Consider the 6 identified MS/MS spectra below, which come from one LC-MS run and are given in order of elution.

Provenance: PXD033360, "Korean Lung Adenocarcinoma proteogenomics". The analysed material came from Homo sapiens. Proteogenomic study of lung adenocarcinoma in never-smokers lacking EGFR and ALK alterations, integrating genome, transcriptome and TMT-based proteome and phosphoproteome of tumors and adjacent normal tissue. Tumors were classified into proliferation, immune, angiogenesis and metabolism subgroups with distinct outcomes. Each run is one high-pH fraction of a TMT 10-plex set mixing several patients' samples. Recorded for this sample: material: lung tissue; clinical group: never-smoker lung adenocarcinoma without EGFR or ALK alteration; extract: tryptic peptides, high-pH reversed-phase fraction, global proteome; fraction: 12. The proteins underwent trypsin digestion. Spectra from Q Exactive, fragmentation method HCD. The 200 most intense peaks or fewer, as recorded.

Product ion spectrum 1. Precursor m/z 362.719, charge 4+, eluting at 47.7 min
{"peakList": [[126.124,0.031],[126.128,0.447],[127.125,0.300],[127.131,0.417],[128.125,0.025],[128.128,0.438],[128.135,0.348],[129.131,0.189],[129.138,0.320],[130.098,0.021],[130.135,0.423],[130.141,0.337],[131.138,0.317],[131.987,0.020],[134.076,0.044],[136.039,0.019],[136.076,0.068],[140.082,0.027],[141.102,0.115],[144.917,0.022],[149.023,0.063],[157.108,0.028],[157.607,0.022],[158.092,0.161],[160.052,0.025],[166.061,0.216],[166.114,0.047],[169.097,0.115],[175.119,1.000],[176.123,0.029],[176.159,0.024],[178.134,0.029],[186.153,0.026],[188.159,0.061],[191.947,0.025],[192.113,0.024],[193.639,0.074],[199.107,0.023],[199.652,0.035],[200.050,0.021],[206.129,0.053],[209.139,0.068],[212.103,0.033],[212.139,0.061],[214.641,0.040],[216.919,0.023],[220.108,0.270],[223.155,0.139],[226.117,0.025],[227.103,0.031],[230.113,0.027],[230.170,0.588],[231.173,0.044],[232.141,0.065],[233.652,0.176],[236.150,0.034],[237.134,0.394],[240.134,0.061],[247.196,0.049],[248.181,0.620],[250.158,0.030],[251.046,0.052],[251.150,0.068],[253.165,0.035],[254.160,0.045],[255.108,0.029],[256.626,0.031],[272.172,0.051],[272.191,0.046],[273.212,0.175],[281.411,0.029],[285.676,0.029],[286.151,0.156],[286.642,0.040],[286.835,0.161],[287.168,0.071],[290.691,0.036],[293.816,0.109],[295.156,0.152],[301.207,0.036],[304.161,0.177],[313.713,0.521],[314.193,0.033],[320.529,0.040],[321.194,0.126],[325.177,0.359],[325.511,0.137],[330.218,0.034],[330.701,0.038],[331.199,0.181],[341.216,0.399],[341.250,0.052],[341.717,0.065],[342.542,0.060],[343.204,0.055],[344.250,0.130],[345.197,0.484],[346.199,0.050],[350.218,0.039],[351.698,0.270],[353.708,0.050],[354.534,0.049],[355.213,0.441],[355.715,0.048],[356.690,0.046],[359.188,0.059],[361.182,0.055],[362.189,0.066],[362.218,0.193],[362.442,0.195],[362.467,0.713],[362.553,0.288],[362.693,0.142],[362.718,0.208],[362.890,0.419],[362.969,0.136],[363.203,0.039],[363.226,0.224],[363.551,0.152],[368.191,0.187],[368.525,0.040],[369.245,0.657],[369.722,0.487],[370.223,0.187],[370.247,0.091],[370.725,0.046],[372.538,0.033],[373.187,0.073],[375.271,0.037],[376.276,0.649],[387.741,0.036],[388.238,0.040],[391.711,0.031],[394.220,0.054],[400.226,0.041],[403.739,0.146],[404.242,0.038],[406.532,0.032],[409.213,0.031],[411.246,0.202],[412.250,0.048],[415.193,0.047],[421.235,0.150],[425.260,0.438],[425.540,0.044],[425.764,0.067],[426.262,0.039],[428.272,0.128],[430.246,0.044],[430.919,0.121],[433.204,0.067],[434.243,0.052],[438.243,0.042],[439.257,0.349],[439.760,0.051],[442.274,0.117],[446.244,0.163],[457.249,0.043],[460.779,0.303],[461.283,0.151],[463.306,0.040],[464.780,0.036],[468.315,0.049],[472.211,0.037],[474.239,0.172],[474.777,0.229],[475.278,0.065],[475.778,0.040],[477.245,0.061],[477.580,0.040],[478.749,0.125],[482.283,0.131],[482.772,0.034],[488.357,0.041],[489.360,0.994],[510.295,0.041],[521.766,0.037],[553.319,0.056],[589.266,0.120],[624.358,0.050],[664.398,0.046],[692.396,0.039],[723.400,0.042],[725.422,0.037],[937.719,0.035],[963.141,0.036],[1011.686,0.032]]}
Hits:
- (tmt)-RPPEPAAAPRR isolated at M+1 [high, 99%]
Modified residues: a TMT 6/10/11-plex tag on the N-terminus | Molecular formula: C60[13C]4H108N21[15N]O16 | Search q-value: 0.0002
Annotated peaks: y1 175.119 | p^4 362.467 | whole tag 230.170 | y7^2 369.722 | reporter ion 126.128 | b4^2 355.213 | reporter ion 128.128 | reporter ion 130.135 | reporter ion 127.131 | b6^2 439.257 | reporter ion 128.135 | reporter ion 130.141 | reporter ion 129.138 | reporter ion 131.138 | reporter ion 127.125 | b7^2 474.777 | p^4 iso1 362.718 | y3-NH3 411.246 | reporter ion 129.131 | y7^2 iso1 370.223 | b2-NH3^2 233.652 | y1-NH3 158.092 | b5^2 403.739 | p^4 iso2 362.969 | y4-NH3 482.283 | y3 428.272 | y6^2 321.194 | b1^2 193.639 | b7^2 iso1 475.278 | internal-PAA 240.134 | y5-NH3 553.319 | y3-NH3^2 206.129 | y8^2 434.243 | b6^2 iso1 439.760 | y6-NH3 624.358 | y10^3 354.534 | y3-NH3 iso1 412.250 | b4^2 iso1 355.715 | y2^2 166.114 | y7^2 iso2 370.725 | whole tag iso1 231.173 | b8^2 510.295 | y3^2 214.641 | b7^2 iso2 475.778 | b4-NH3 692.396 | b5^2 iso1 404.242 | b3^2 290.691 | y9^2 482.772 | y2-NH3 314.193 | reporter ion 126.124 | y4^2 250.158 | y1 iso1 176.123 | y5^2 285.676 | y1-H2O 157.108 | reporter ion 128.125

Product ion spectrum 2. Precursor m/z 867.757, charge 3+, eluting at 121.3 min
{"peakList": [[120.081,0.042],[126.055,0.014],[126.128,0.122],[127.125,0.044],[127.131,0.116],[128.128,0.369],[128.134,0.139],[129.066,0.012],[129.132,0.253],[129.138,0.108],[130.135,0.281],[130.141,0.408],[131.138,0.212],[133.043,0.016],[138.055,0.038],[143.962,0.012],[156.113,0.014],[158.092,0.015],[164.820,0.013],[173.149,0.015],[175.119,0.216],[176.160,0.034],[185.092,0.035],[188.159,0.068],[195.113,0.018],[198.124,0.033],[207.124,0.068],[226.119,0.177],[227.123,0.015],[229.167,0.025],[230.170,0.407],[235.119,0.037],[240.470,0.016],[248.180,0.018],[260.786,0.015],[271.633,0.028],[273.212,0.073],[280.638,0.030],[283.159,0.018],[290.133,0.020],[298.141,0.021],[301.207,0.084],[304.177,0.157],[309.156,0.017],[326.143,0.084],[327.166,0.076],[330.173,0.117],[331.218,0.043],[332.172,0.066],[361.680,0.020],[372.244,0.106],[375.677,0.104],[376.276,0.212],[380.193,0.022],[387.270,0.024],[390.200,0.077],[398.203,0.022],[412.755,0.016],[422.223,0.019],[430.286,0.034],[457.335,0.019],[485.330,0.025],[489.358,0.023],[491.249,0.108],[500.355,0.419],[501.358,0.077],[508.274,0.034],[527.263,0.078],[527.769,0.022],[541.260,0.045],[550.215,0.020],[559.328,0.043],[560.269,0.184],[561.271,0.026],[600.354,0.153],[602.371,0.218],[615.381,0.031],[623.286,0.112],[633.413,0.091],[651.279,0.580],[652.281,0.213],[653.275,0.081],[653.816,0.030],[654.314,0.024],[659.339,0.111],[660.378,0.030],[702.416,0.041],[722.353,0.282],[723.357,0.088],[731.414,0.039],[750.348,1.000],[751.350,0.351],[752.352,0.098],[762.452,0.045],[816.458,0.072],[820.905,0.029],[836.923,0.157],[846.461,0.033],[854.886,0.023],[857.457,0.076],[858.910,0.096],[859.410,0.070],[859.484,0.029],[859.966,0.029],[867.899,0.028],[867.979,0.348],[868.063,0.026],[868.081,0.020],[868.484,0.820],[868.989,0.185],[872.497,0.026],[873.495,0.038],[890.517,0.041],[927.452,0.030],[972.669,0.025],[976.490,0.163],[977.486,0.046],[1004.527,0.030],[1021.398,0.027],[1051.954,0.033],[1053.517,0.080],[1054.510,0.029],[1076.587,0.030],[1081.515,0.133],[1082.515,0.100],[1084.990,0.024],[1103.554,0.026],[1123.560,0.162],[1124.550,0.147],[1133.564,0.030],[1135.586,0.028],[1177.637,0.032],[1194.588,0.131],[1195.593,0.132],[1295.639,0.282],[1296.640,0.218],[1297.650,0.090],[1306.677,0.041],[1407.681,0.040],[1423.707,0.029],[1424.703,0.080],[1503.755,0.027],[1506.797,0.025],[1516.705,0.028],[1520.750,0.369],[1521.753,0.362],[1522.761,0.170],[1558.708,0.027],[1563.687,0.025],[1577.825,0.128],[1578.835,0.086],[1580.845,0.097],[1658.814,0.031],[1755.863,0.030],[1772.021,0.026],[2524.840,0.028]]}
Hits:
- (tmt)-C(cam)TC(cam)VPPHPQTAFC(cam)NSDLVIR [high, 99%]
Modified residues: a TMT 6/10/11-plex tag on the N-terminus, carbamidomethylation on C1, carbamidomethylation on C3 and carbamidomethylation on C13 | Molecular formula: C108[13C]4H178N31[15N]O33S3 | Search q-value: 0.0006 | Termini: one end was not made by the enzyme
Annotated peaks: b4 750.348 | b3 651.279 | y4 500.355 | reporter ion 130.141 | whole tag 230.170 | y13 1520.750 | reporter ion 128.128 | y13 iso1 1521.753 | b4 iso1 751.350 | y11 1295.639 | a4 722.353 | reporter ion 130.135 | reporter ion 129.132 | y11 iso1 1296.640 | y1 175.119 | b3 iso1 652.281 | reporter ion 131.138 | internal-PQ 226.119 | y13 iso2 1522.761 | y8 976.490 | y9 1123.560 | reporter ion 128.134 | b7 1081.515 | y10 iso1 1195.593 | y10 1194.588 | reporter ion 126.128 | reporter ion 127.131 | a3 623.286 | b2 491.249 | reporter ion 129.138 | b7 iso1 1082.515 | b4 iso2 752.352 | y11 iso2 1297.650 | a4 iso1 723.357 | a7 1053.517 | b1 390.200 | y4 iso1 501.358 | internal-PQT 327.166 | y7 816.458 | internal-PH-CO 207.124 | internal-PPH 332.172 | y8 iso1 977.486 | b7^2 541.260 | reporter ion 127.125 | imm(F) 120.081 | y6 702.416 | b10 1407.681 | internal-PH 235.119 | internal-PQ-CO 198.124 | y5 615.381 | b9^2 653.816 | y12 1423.707 | y14-NH3^2 820.905 | b9^2 iso1 654.314 | y3 387.270 | internal-PQTA 398.203 | internal-PP 195.113 | internal-PQT-H2O 309.156 | imm(C(cam)) 133.043 | y1-NH3 158.092 | internal-PQ iso1 227.123

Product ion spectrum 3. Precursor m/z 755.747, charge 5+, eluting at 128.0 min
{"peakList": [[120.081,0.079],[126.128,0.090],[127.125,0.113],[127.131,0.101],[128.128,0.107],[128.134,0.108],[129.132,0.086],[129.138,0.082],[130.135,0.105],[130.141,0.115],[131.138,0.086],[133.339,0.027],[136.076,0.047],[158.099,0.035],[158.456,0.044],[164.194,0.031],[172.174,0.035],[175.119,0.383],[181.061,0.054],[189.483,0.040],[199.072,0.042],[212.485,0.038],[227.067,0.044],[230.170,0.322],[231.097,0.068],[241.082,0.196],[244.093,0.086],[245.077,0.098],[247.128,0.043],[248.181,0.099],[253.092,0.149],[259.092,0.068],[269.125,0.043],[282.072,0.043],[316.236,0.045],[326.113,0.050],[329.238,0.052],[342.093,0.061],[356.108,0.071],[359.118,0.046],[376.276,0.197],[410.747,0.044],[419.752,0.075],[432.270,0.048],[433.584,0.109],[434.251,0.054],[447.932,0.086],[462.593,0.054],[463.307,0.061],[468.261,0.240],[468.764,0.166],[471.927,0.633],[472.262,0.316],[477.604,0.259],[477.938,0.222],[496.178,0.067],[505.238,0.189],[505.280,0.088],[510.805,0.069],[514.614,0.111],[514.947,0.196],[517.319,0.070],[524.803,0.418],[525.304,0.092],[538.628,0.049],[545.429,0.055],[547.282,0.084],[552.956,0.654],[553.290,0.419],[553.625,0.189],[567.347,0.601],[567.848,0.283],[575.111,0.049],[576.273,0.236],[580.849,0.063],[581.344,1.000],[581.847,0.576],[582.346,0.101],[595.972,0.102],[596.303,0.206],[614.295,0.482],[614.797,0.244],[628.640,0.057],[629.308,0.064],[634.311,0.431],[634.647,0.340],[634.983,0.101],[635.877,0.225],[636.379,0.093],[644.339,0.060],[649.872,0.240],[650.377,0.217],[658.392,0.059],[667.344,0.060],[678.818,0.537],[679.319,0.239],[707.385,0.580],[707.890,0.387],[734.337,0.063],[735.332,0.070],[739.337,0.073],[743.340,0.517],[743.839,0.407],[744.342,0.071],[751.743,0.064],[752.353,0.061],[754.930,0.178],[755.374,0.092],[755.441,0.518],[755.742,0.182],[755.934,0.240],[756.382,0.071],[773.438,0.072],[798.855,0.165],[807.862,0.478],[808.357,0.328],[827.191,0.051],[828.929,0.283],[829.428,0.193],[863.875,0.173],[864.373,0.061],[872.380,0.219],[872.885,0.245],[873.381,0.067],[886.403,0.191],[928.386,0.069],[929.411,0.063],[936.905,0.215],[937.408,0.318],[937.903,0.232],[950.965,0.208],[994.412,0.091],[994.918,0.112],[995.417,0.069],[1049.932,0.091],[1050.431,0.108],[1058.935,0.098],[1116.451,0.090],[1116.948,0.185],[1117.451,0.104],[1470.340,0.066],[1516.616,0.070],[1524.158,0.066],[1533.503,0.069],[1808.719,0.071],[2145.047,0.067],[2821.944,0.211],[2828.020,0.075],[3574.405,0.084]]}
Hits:
- (tmt)-VTSFRDLIHDQDEDEEEEEGQRFYAGGSER isolated at M+2 [high, 99%]
Modified residues: a TMT 6/10/11-plex tag on the N-terminus | Molecular formula: C156[13C]4H239N44[15N]O61 | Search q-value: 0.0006
Annotated peaks: b8^2 581.344 | b12^3 552.956 | b10^3 471.927 | b10^2 707.385 | b8^2 iso1 581.847 | y12^2 678.818 | y13^2 743.340 | y11^2 614.295 | y14^2 807.862 | b14^3 634.311 | b12^3 iso1 553.290 | b7^2 524.803 | y13^2 iso1 743.839 | b10^2 iso1 707.890 | y1 175.119 | b14^3 iso1 634.647 | y14^2 iso1 808.357 | whole tag 230.170 | y16^2 iso1 937.408 | b10^3 iso1 472.262 | b12^2 828.929 | y15^2 iso1 872.885 | y11^2 iso1 614.797 | b6^2 468.261 | b9^2 649.872 | y12^2 iso1 679.319 | y6 576.273 | y16^2 iso2 937.903 | y15^2 872.380 | b9^2 iso1 650.377 | y16^2 936.905 | b14^2 950.965 | b13^3 iso1 596.303 | b11^3 iso1 514.947 | internal-EE-H2O 241.082 | b12^2 iso1 829.428 | y8 886.403 | b12^3 iso2 553.625 | y5 505.238 | y19^2 iso1 1116.948 | y15-NH3^2 863.875 | b6^2 iso1 468.764 | y14-H2O^2 798.855 | internal-HD 253.092 | reporter ion 130.141 | reporter ion 127.125 | y17^2 iso1 994.918 | b11^3 514.614 | b9^3 433.584 | reporter ion 128.134 | y18-H2O^2 iso1 1050.431 | reporter ion 128.128 | reporter ion 130.135 | y19^2 iso2 1117.451 | b13^3 595.972 | b14^3 iso2 634.983 | reporter ion 127.131 | b8^2 iso2 582.346 | y18^2 1058.935 | internal-DE 245.077 | b7^2 iso1 525.304 | y17^2 994.412 | y18-H2O^2 1049.932 | y19^2 1116.451 | reporter ion 126.128 | reporter ion 129.132 | reporter ion 131.138 | internal-DQ 244.093 | reporter ion 129.138 | imm(F) 120.081 | y7 739.337 | y13^2 iso2 744.342 | b3 517.319 | y16-NH3^2 928.386 | y17^2 iso2 995.417 | internal-EE 259.092 | internal-EE-CO 231.097 | internal-HDQD 496.178 | y15^2 iso2 873.381 | p-H2O^5 751.743 | y13-H2O^2 734.337 | y15-NH3^2 iso1 864.373 | b1 329.238 | imm(Y) 136.076 | internal-DQD 359.118 | b5^2 410.747 | internal-DE-H2O 227.067

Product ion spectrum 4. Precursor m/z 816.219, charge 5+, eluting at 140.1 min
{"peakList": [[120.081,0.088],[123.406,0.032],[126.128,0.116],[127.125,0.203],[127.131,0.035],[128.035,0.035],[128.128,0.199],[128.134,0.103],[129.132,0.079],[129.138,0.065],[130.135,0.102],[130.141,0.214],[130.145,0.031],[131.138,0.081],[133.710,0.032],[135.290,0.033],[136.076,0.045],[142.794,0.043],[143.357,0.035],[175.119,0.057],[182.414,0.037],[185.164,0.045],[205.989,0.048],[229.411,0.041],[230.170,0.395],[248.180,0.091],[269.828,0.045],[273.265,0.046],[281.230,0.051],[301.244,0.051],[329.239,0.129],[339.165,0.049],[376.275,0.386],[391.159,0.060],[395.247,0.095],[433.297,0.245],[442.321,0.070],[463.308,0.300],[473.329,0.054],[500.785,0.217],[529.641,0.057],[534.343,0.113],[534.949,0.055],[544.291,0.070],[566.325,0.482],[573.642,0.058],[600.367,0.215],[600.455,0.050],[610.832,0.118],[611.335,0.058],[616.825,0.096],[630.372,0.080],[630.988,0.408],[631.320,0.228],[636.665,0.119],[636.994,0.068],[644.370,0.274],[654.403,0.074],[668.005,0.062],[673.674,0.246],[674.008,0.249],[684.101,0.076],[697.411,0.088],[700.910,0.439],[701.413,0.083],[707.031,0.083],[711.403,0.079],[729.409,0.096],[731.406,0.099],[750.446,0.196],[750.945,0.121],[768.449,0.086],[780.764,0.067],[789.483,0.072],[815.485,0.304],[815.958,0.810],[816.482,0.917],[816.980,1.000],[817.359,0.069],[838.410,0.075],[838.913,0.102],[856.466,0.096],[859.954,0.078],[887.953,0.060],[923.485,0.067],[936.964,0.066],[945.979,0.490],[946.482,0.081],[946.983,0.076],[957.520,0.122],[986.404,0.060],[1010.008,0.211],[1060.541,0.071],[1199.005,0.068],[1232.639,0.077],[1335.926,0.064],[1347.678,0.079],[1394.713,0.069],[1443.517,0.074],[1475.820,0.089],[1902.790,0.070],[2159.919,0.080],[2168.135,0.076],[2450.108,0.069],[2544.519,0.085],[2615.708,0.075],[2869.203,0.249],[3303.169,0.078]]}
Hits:
- (tmt)-VIPDSDAHRAGLQEGDQVLAVNDVDFQDIEHSK(tmt) isolated at M+1 [fairly high, 90%]
- (tmt)-VIPDSDAHRAGLQEGDQVLAVN(deam)DVDFQDIEHSK(tmt) [very low, 10%]
Deamidation and a 13C precursor both add about 1 Da.
Modified residues: a TMT 6/10/11-plex tag on the N-terminus and a TMT 6/10/11-plex tag on K33 | Molecular formula: C170[13C]8H281N47[15N]2O60 | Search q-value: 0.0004
Annotated peaks under the best match: b16^2 945.979 | b16^3 630.988 | whole tag 230.170 | y1 376.275 | y2 463.308 | b17^3 iso1 674.008 | b17^3 673.674 | b16^3 iso1 631.320 | y3 600.367 | reporter ion 130.141 | b17^2 1010.008 | reporter ion 127.125 | reporter ion 128.128 | b1 329.239 | y6 957.520 | b9^2 610.832 | reporter ion 126.128 | reporter ion 128.134 | y12^2 iso1 838.913 | reporter ion 130.135 | b12^2 731.406 | y8^2 616.825 | b6 856.466 | y4 729.409 | imm(F) 120.081 | b16^2 iso1 946.482 | reporter ion 131.138 | y9 1347.678 | y4-H2O 711.403 | reporter ion 129.132 | b14^2 859.954 | y8 1232.639 | y17-H2O 2168.135 | b16^2 iso2 946.983 | y12^2 838.410 | b4 654.403 | b2 442.321 | reporter ion 129.138 | internal-DFQ 391.159 | b14^3 573.642 | b9^2 iso1 611.335 | a1 301.244 | reporter ion 127.131 | reporter ion 130.145

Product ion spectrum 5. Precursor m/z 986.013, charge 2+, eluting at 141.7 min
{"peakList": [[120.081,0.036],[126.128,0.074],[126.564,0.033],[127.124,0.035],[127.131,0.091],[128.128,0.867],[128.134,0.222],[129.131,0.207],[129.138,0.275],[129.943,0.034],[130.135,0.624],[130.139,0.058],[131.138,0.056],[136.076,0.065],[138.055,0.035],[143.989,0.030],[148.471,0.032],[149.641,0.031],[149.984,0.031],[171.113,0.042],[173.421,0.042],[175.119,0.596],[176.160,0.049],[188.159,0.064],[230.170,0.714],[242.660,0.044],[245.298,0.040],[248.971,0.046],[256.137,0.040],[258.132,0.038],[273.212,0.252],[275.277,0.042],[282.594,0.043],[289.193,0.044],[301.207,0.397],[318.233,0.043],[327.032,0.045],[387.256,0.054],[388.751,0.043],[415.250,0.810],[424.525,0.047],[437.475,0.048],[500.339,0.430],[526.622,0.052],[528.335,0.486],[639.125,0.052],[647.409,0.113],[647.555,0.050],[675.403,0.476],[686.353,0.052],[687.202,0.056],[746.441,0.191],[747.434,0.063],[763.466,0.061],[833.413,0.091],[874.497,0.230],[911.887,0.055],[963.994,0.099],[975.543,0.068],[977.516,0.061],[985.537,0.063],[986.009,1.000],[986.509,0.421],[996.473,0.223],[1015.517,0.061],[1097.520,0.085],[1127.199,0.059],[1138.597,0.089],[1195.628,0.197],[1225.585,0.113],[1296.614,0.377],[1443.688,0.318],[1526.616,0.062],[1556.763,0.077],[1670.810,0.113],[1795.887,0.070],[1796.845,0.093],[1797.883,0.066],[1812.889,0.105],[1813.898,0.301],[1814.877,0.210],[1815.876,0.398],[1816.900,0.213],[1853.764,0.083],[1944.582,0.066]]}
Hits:
- (tmt)-ANLFAQTYGLTGSQDR [high, 99%]
Modified residues: a TMT 6/10/11-plex tag on the N-terminus | Molecular formula: C83[13C]4H136N23[15N]O28 | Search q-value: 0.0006 | Termini: one end was not made by the enzyme
Annotated peaks: p^2 986.009 | reporter ion 128.128 | b2 415.250 | whole tag 230.170 | reporter ion 130.135 | y1 175.119 | b3 528.335 | b4 675.403 | a3 500.339 | p^2 iso1 986.509 | b1 301.207 | y12 1296.614 | y13 1443.688 | reporter ion 129.138 | a1 273.212 | b6 874.497 | y9 996.473 | reporter ion 128.134 | reporter ion 129.131 | b9 1195.628 | b5 746.441 | y11 1225.585 | y15 1670.810 | a4 647.409 | reporter ion 127.131 | y8 833.413 | b8 1138.597 | y10 1097.520 | y14 1556.763 | reporter ion 126.128 | b7 975.543 | imm(Y) 136.076 | reporter ion 130.139 | reporter ion 131.138 | a2 387.256 | internal-GL 171.113 | imm(F) 120.081 | reporter ion 127.124

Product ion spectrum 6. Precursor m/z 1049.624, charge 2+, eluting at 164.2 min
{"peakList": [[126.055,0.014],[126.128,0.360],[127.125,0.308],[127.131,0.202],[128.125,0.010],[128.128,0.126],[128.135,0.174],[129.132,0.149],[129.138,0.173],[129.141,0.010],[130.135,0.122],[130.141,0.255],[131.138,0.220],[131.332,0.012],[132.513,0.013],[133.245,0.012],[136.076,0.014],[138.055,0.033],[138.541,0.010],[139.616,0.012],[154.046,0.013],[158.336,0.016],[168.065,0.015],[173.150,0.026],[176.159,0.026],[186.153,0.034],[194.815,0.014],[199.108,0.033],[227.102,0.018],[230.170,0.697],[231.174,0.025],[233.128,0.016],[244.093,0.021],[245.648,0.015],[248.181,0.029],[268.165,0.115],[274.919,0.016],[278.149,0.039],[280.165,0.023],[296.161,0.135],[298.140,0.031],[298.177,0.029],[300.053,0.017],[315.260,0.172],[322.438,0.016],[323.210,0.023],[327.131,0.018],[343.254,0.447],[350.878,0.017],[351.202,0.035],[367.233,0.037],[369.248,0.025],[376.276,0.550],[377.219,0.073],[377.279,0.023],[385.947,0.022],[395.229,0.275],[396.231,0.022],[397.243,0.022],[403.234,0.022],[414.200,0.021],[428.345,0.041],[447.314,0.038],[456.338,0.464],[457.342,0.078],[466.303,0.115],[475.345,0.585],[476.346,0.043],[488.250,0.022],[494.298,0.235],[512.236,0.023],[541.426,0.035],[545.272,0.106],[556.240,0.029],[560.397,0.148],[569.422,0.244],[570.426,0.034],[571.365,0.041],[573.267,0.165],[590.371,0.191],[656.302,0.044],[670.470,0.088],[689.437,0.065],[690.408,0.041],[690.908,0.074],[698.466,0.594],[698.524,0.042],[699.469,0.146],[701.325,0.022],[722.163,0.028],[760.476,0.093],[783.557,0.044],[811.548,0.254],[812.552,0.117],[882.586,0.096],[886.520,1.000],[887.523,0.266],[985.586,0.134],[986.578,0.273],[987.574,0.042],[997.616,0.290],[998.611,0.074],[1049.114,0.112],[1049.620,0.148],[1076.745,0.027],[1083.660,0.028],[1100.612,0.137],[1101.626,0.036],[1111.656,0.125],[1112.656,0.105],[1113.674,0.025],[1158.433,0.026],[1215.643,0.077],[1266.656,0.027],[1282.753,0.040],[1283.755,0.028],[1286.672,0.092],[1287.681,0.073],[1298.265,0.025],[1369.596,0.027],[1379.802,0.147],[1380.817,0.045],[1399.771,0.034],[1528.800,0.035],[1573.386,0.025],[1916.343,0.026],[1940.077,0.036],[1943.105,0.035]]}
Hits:
- (tmt)-LLLEIADNPEAVDVK(tmt) isolated at M+1 [fairly high, 90%]
Modified residues: a TMT 6/10/11-plex tag on the N-terminus and a TMT 6/10/11-plex tag on K15 | Molecular formula: C89[13C]8H163N19[15N]2O29 | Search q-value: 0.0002
Annotated peaks: whole tag 230.170 | b4 698.466 | y2 475.345 | y1 376.276 | b2 456.338 | b1 343.254 | reporter ion 126.128 | reporter ion 127.125 | b7 997.616 | y7 986.578 | reporter ion 130.141 | b5 811.548 | b3 569.422 | reporter ion 131.138 | reporter ion 127.131 | y3 590.371 | reporter ion 128.135 | reporter ion 129.138 | a1 315.260 | reporter ion 129.132 | p^2 iso1 1049.620 | b4 iso1 699.469 | y8 1100.612 | reporter ion 128.128 | b8 1111.656 | reporter ion 130.135 | b5 iso1 812.552 | p^2 1049.114 | b8 iso1 1112.656 | b6 882.586 | y5 760.476 | y10 1286.672 | a4 670.470 | b2 iso1 457.342 | y9 1215.643 | b7 iso1 998.611 | y10 iso1 1287.681 | y4 689.437 | a5 783.557 | y2 iso1 476.346 | y7 iso1 987.574 | a2 428.345 | a3 541.426 | y12 1528.800 | y11 1399.771 | b3 iso1 570.426 | internal-PE-CO 199.108 | internal-PEA 298.140 | a8 1083.660 | whole tag iso1 231.174 | y1 iso1 377.279 | internal-PEAVD 512.236 | internal-IADN 414.200 | internal-PE 227.102 | internal-DNP 327.131 | reporter ion 129.141 | reporter ion 128.125